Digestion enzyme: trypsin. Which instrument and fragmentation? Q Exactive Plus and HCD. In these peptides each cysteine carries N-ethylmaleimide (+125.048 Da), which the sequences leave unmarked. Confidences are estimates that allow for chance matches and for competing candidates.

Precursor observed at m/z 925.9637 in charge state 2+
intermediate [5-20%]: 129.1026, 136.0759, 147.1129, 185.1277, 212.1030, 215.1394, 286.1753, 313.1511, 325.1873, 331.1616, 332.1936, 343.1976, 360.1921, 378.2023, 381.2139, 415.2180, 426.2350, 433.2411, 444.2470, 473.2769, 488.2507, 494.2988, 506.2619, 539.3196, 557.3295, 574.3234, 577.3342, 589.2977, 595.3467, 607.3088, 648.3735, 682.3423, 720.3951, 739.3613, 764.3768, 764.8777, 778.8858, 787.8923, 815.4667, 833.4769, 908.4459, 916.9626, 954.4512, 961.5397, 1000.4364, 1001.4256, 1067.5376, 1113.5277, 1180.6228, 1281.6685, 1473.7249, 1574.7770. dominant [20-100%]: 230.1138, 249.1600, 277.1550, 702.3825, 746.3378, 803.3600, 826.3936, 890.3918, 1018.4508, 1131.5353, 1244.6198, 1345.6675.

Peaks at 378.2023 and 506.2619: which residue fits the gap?
The distance between the peaks is 128.0596, which fits the residue mass of glutamine (Q), 128.0586.

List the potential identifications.
YLTQTLLQSGPSM(ox)ETR(+10), 0.99

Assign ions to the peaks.
ion	m/z
immonium Y	136.0759
y1	185.1277
int(TQ-H2O)	212.1030
int(LT)	215.1394
int(TQ)	230.1138
a2	249.1600
b2	277.1550
y2	286.1753
int(TQT-H2O)	313.1511
int(LTQ-H2O)	325.1873
int(TQT)	331.1616
int(LTQ)	343.1976
b3-H2O	360.1921
b3	378.2023
y3	415.2180
int(LTQT)	444.2470
b4-H2O	488.2507
b4	506.2619
b5-H2O	589.2977
b5	607.3088
y6-CH4SO	682.3423
b6-H2O	702.3825
b6	720.3951
y7-CH4SO	739.3613
y6	746.3378
y14-H2O++	778.8858
y14++	787.8923
y7	803.3600
b7-H2O	815.4667
y8-CH4SO	826.3936
b7	833.4769
y8	890.3918
p-H2O++	916.9626
y9-CH4SO	954.4512
b8	961.5397
y9-H2O	1000.4364
y9-NH3	1001.4256
y9	1018.4508
y10-CH4SO	1067.5376
y10-H2O	1113.5277
y10	1131.5353
y11-CH4SO	1180.6228
y11	1244.6198
y12-CH4SO	1281.6685
y12	1345.6675
y13	1473.7249
y14	1574.7770